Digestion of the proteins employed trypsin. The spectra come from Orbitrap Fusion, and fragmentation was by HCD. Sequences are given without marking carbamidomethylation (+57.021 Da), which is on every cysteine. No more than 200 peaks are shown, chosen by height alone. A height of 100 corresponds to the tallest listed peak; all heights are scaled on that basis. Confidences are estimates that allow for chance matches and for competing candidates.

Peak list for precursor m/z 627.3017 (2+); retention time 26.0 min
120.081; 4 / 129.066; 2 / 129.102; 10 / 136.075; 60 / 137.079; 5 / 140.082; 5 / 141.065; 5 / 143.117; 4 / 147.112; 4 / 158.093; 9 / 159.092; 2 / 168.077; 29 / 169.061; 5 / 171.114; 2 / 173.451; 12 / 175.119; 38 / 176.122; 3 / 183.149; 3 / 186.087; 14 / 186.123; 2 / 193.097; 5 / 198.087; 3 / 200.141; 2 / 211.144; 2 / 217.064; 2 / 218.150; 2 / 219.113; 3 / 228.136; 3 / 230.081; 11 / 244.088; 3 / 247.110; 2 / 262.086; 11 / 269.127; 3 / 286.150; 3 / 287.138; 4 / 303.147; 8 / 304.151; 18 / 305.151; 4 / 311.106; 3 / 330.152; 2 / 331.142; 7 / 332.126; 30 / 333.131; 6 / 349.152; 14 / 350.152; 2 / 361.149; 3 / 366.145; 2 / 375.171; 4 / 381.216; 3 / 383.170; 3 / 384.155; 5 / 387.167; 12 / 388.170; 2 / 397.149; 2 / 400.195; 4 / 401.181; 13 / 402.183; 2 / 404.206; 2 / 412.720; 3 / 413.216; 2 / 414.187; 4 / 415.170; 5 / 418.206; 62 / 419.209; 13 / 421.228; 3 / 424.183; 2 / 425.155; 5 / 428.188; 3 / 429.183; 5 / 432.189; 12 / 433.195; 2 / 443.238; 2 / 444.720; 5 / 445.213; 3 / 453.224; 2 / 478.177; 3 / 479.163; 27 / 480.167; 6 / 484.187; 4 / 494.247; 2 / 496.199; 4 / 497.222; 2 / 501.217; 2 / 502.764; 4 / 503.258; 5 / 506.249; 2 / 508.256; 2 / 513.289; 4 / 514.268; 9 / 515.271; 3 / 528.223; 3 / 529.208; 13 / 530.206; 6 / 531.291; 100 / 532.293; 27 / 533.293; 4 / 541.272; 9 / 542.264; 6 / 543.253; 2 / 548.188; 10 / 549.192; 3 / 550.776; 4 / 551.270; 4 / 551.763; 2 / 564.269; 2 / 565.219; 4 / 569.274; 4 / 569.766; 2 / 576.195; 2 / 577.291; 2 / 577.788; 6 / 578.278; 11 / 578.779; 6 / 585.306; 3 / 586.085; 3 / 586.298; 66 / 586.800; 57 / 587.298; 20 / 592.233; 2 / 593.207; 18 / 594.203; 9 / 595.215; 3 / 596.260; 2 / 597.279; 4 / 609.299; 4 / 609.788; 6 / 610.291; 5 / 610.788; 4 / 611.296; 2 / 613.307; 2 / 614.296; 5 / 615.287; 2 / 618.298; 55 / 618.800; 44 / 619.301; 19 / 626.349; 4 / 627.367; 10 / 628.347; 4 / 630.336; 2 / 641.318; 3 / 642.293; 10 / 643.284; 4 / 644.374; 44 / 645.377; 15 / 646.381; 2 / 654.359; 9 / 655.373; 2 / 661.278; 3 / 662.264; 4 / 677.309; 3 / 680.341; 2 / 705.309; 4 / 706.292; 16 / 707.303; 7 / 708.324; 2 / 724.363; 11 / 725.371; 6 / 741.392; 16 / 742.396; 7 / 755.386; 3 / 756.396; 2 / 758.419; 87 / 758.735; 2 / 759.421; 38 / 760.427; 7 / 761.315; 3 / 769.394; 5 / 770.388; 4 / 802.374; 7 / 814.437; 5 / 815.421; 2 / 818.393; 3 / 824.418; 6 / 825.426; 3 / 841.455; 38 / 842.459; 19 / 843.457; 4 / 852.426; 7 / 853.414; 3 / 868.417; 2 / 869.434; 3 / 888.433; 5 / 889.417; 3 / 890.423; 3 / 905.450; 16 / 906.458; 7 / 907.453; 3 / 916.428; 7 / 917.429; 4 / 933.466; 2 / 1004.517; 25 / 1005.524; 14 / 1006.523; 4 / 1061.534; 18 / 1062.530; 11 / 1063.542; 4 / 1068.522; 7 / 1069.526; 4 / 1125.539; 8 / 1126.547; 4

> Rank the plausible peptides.
QGYM[+15.9949]NLLNER
Chance of being right: 99%

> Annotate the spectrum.
m/z 175.119: y1
m/z 418.206: y3
m/z 531.291: y4
m/z 644.374: y5
m/z 758.419: y6
m/z 905.450: y7
m/z 1068.522: y8
m/z 1125.539: y9
m/z 186.087: b2
m/z 349.152: b3
m/z 286.150: y2-H2O
m/z 287.138: y2-NH3
m/z 400.195: y3-H2O
m/z 401.181: y3-NH3
m/z 514.268: y4-NH3
m/z 741.392: y6-NH3
m/z 841.455: y7-CH4SO
m/z 888.433: y7-NH3
m/z 444.720: y7-NH3++
m/z 1004.517: y8-CH4SO
m/z 1061.534: y9-CH4SO
m/z 168.077: b2-H2O
m/z 169.061: b2-NH3
m/z 331.142: b3-H2O
m/z 332.126: b3-NH3
m/z 432.189: b4-CH4SO
m/z 478.177: b4-H2O
m/z 479.163: b4-NH3
m/z 593.207: b5-NH3
m/z 705.309: b6-H2O
m/z 706.292: b6-NH3
m/z 818.393: b7-H2O
m/z 158.093: a2
m/z 618.298: p-H2O++
m/z 200.141: int. NL-CO
m/z 228.136: int. NL
m/z 262.086: int. M[+15.9949]N
m/z 311.106: int. YM[+15.9949]
m/z 375.171: int. M[+15.9949]NL
m/z 136.075: Imm-Y
m/z 137.079: Imm-Y M+1
m/z 176.122: y1 M+1
m/z 333.131: b3-NH3 M+1
m/z 350.152: b3 M+1
m/z 402.183: y3-NH3 M+1
m/z 419.209: y3 M+1
m/z 433.195: b4-CH4SO M+1
m/z 480.167: b4-NH3 M+1
m/z 515.271: y4-NH3 M+1
m/z 532.293: y4 M+1
m/z 533.293: y4 M+2
m/z 618.800: p-H2O++ M+1
m/z 619.301: p-H2O++ M+2
m/z 645.377: y5 M+1
m/z 646.381: y5 M+2
m/z 742.396: y6-NH3 M+1
m/z 759.421: y6 M+1
m/z 760.427: y6 M+2
m/z 842.459: y7-CH4SO M+1
m/z 843.457: y7-CH4SO M+2
m/z 906.458: y7 M+1
m/z 907.453: y7 M+2
m/z 1005.524: y8-CH4SO M+1
m/z 1006.523: y8-CH4SO M+2
m/z 1062.530: y9-CH4SO M+1
m/z 1063.542: y9-CH4SO M+2
m/z 1069.526: y8 M+1
m/z 1126.547: y9 M+1

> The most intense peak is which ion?
That peak, m/z 531.291, is y4: the last 4 residues (LNER), charge 1+.

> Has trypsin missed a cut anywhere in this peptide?
It has none.